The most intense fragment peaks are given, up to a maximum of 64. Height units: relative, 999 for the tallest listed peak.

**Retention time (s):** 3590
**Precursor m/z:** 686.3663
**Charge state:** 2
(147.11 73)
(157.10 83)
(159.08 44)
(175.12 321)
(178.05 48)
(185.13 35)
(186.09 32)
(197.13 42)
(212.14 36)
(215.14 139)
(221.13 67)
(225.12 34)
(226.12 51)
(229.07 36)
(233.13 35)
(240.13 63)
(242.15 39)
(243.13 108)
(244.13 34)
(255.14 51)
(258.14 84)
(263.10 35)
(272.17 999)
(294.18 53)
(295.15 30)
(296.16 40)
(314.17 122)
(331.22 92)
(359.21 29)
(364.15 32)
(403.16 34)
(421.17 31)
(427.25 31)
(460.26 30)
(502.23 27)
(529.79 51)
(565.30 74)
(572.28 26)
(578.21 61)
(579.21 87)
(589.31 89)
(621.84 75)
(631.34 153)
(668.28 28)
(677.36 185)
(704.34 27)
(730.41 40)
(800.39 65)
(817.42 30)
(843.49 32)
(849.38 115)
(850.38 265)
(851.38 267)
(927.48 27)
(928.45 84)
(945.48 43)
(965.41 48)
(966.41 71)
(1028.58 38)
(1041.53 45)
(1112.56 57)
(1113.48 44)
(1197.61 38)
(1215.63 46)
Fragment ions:
- 175.12: y1+
- 215.14: a2+
- 225.12: b2-H2O+
- 243.13: b2+
- 296.16: b3-H2O+
- 314.17: b3+
- 331.22: y2+
- 427.25: b4+
- 460.26: y3+
- 529.79: y8++
- 565.30: y9++
- 572.28: y4-NH3+
- 589.31: y4+
- 621.84: y10++
- 677.36: precursor-H2O++
- 704.34: y5+
- 800.39: y6-NH3+
- 817.42: y6+
- 928.45: y7-NH3+
- 945.48: y7+
- 1112.56: y9-NH3+
- 1197.61: b10+
Candidate: ELALQLDEERR
Match confidence: confident, 99%
Chemical formula: C57H98N18O21; Monoisotopic mass: 1370.7154 Da; Mass error: +1.9 ppm; Share of listed intensity explained: 34%; Cleavages seen: 10 of 10; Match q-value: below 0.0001; Order not fixed by the main ion series: none

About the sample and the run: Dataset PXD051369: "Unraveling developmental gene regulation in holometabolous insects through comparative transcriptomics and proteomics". In terms of species, the sample is from Bombyx mori. Sample details: material: whole animal; time: pupa, day 3 post-pupation; stage: pupa. The proteins underwent trypsin digestion. Data were collected with HCD fragmentation on Orbitrap Exploris 480.